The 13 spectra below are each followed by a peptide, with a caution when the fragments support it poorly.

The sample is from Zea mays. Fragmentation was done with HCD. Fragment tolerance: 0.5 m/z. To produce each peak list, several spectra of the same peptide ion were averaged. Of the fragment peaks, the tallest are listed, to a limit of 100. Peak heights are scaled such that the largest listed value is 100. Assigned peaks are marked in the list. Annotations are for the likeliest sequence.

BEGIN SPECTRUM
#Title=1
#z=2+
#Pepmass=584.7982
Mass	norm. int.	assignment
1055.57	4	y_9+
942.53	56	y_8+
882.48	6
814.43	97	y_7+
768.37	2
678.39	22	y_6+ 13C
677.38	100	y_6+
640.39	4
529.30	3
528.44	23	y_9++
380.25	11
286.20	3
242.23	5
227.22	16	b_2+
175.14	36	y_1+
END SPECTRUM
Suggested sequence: IIQHMAANDR
Probability correct: 0.99
Could also be: nothing close
Matched intensity: 91%

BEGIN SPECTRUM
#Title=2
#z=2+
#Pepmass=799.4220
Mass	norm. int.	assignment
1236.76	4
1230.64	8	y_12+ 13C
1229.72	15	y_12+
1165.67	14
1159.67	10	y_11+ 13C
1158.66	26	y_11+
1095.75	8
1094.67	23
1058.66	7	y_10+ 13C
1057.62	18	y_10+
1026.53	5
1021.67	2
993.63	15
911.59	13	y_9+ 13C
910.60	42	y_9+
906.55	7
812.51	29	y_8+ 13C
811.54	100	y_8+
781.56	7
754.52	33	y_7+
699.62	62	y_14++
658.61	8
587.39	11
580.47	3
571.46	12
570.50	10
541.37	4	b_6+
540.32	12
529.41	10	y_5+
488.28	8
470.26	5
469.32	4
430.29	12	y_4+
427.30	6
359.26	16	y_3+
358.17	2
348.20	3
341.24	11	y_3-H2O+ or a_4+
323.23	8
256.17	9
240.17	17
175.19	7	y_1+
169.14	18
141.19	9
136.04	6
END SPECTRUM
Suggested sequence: ISPAATM(+15.99)VGPQVASPR
Probability correct: 0.99
Could also be: nothing close
Matched intensity: 64%

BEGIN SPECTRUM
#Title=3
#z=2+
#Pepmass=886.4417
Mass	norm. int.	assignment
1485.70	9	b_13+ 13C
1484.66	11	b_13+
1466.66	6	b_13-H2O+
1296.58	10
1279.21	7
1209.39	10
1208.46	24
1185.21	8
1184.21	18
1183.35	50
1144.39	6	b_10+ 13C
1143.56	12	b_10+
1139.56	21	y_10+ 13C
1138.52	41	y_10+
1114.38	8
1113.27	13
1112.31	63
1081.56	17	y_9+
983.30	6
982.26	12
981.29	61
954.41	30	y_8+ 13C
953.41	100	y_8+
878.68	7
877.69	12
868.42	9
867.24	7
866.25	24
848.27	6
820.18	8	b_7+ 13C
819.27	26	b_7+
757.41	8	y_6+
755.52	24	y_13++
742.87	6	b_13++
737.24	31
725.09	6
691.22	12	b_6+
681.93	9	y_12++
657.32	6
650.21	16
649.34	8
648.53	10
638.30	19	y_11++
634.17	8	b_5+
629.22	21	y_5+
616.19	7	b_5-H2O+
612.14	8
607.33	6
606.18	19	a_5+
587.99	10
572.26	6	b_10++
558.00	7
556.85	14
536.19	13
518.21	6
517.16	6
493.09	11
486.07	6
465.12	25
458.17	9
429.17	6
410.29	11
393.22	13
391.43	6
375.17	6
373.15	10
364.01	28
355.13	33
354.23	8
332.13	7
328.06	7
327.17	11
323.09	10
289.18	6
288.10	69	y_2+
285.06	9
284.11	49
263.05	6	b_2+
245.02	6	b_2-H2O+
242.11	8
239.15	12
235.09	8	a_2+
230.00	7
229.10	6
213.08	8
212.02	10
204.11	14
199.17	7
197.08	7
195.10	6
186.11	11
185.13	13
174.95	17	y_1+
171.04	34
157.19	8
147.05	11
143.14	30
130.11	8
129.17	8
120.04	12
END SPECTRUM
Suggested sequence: FDFSHGKPVQPEDLR
Probability correct: 0.99
Could also be: nothing close
Matched intensity: 35%

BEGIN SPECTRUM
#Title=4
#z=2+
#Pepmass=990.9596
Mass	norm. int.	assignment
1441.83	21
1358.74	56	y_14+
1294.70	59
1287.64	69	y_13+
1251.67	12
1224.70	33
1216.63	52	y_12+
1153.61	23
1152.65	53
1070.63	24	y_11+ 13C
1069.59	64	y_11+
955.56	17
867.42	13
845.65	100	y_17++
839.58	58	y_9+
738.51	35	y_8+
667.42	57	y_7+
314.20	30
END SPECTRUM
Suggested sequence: GYAPSFAAM(+15.99)DDTAGAVPAPR
Probability correct: 0.90
Could also be: nothing close
Matched intensity: 66%

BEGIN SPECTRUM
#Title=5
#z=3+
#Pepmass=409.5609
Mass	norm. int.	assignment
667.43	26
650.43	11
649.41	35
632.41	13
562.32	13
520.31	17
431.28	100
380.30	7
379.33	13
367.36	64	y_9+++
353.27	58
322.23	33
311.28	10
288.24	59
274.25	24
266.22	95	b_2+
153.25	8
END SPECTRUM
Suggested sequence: KHPSFSLPWK
Probability correct: 0.60
Could also be: nothing close

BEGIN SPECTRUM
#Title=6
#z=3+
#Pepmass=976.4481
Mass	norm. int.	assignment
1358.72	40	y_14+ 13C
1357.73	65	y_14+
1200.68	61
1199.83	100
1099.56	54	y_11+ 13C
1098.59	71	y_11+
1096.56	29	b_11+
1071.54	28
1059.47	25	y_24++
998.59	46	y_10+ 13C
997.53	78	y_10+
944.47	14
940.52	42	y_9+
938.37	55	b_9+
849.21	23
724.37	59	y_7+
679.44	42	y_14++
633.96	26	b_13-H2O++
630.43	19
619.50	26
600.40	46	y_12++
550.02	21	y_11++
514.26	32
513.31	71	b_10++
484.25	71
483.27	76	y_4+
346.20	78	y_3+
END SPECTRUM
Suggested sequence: HM(+15.99)NIPSNGASATSGSAAGTTTGSEGAIHGNR
Probability correct: 0.90
Could also be: nothing close
Matched intensity: 71%

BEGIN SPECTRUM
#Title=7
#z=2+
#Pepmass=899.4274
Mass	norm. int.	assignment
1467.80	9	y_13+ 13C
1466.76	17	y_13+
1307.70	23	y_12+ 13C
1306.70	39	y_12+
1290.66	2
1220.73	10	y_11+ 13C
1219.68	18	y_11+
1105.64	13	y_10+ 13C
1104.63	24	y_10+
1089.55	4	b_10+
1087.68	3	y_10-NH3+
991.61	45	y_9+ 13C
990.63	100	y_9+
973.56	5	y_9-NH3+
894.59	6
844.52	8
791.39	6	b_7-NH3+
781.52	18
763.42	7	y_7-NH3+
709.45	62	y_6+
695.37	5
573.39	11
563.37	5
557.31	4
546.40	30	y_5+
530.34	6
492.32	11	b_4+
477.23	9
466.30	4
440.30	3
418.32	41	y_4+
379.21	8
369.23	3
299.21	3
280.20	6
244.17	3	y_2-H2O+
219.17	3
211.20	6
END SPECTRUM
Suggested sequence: LAFC(+57.02)SDNPLAYQVGDK
Probability correct: 0.99
Could also be: nothing close
Matched intensity: 81%

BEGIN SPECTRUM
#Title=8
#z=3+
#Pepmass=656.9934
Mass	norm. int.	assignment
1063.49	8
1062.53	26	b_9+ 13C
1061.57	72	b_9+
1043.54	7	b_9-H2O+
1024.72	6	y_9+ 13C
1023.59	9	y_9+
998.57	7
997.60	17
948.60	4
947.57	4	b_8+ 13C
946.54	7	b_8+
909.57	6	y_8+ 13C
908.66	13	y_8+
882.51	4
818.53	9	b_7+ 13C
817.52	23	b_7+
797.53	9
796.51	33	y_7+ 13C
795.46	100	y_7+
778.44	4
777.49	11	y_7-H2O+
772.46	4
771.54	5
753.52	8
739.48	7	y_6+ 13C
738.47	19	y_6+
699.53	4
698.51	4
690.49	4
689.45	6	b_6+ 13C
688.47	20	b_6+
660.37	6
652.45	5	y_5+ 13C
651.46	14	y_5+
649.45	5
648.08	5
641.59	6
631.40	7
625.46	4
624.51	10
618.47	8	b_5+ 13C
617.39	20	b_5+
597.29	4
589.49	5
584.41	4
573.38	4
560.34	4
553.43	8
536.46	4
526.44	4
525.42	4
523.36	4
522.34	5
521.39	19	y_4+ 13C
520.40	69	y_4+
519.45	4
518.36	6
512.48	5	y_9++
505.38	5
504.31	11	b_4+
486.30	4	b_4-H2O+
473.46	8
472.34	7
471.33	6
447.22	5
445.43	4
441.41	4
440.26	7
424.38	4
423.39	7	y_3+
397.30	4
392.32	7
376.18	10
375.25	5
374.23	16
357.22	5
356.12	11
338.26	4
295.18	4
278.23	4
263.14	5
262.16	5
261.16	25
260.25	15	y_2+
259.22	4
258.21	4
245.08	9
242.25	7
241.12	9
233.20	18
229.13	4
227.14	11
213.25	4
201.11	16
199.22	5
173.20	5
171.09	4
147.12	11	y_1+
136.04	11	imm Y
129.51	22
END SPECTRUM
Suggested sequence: KLDM(+15.99)LAEEDLGSMPYLK
Probability correct: 0.99
Could also be: nothing close
Matched intensity: 56%

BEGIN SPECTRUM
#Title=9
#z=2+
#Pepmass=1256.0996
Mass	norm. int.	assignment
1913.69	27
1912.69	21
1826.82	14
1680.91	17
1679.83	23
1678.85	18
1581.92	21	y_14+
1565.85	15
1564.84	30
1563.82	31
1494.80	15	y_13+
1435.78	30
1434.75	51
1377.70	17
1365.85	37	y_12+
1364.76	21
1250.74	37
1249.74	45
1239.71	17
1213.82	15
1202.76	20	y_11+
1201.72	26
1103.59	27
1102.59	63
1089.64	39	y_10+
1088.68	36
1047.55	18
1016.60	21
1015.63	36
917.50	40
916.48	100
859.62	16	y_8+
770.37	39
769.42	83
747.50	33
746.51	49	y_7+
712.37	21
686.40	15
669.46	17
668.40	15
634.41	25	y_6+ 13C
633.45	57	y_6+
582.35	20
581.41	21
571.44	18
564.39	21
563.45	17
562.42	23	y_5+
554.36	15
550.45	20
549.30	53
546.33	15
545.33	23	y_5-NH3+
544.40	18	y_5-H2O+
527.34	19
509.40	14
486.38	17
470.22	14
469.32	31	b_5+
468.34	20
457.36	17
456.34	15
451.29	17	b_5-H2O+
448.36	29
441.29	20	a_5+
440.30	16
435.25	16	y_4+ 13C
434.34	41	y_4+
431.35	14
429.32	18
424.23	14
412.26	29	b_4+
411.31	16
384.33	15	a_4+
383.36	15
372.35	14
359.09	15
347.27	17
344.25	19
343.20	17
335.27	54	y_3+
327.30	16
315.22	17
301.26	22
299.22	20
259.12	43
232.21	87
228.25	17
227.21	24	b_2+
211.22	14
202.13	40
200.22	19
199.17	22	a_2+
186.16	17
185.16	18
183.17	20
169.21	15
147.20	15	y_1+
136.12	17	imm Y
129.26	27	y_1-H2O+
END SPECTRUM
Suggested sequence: ILGQGDADC(+57.02)SEYIN(+0.98)DILAQVSTK
Probability correct: 0.99
Could also be: nothing close
Matched intensity: 26%

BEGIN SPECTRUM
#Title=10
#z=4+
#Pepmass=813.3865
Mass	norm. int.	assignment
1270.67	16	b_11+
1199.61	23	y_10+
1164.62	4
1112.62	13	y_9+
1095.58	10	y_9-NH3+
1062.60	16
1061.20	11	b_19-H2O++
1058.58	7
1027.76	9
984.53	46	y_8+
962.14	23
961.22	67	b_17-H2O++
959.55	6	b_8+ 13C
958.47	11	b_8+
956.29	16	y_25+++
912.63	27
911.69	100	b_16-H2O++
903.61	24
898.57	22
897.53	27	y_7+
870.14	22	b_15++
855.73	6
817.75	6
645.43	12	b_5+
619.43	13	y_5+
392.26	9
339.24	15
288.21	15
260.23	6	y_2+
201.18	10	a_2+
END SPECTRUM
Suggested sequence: IDRMEPSEVNVHEDSTVLSQSDYLDMLK
Probability correct: 0.90
Could also be: nothing close
Matched intensity: 69%

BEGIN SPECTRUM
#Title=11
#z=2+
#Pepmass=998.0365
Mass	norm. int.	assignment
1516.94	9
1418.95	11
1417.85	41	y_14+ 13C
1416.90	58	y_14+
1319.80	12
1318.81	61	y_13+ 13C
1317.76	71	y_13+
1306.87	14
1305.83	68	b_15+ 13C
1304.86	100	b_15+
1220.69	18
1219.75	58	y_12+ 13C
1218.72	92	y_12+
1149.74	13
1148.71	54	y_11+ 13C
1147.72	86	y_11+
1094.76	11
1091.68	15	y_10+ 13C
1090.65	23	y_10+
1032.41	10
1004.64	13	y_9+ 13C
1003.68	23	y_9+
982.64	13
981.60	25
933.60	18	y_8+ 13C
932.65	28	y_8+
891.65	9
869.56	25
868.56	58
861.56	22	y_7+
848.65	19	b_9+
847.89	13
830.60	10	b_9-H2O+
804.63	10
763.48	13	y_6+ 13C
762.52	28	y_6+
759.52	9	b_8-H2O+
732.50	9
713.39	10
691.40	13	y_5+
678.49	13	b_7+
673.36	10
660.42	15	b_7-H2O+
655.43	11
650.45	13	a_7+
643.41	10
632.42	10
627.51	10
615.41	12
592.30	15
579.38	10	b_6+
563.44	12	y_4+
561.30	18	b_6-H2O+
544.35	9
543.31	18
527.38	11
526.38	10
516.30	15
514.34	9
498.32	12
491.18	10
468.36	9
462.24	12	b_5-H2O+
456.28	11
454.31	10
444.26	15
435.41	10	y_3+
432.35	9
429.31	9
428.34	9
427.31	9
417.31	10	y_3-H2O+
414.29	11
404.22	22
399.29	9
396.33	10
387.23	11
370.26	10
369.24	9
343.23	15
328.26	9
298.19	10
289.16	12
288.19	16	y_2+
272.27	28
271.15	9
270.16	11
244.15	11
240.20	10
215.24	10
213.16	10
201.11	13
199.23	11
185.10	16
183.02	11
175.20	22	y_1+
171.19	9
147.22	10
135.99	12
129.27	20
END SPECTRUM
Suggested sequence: FGSSTVVVAGSAAVAQQFLR
Probability correct: 0.99
Could also be: nothing close
Matched intensity: 56%

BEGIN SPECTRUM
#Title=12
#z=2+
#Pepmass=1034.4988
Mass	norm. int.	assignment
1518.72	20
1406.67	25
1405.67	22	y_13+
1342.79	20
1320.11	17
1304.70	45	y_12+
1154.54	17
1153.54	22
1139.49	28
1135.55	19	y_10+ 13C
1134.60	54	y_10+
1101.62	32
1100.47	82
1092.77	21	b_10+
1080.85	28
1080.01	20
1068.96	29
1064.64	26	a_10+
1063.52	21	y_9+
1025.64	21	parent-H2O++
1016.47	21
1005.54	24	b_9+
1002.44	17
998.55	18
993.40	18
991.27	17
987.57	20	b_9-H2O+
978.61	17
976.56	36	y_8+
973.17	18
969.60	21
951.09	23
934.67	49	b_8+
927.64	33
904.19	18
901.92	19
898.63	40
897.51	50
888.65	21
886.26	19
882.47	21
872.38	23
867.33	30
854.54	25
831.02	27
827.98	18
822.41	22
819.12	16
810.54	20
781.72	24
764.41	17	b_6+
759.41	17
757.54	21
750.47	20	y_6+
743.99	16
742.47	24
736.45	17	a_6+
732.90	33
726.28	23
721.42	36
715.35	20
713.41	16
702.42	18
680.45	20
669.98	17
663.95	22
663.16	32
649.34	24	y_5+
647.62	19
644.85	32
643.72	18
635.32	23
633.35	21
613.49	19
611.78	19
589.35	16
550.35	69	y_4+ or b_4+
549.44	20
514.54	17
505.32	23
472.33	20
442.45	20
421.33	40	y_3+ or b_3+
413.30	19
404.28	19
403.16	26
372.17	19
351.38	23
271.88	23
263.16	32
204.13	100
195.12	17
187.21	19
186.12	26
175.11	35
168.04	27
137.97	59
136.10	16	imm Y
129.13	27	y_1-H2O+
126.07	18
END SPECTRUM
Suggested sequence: KYEEITGLASPETVENC(+57.02)K
Probability correct: 0.99
Could also be: nothing close
Matched intensity: 23%

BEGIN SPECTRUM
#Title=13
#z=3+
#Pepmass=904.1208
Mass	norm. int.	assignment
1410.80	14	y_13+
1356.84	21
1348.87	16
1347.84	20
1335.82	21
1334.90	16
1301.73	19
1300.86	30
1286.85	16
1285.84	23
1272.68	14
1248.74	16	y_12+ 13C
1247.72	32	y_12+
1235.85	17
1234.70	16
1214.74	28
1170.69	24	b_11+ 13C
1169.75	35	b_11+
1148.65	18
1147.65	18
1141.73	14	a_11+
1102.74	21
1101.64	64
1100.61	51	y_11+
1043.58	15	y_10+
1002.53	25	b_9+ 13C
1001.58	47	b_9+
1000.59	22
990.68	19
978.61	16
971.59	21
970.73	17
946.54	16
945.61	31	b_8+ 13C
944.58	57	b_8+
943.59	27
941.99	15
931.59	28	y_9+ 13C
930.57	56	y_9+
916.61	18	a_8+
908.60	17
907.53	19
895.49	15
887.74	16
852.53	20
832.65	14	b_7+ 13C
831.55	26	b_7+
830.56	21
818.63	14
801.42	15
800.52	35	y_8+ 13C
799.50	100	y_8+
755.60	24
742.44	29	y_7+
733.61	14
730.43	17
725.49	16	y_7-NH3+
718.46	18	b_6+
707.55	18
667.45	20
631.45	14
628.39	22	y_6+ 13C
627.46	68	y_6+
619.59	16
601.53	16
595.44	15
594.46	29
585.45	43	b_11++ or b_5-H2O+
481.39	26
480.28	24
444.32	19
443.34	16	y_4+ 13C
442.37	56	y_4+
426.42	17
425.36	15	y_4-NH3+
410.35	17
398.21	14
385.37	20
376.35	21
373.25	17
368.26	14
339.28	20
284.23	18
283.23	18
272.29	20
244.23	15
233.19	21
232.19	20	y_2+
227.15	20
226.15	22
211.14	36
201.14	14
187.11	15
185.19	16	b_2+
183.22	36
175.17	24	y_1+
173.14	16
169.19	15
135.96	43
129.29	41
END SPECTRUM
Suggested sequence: LAFDRDLIGPAMYFGLMGDGQPIGR
Probability correct: 0.99
Could also be: nothing close
Matched intensity: 41%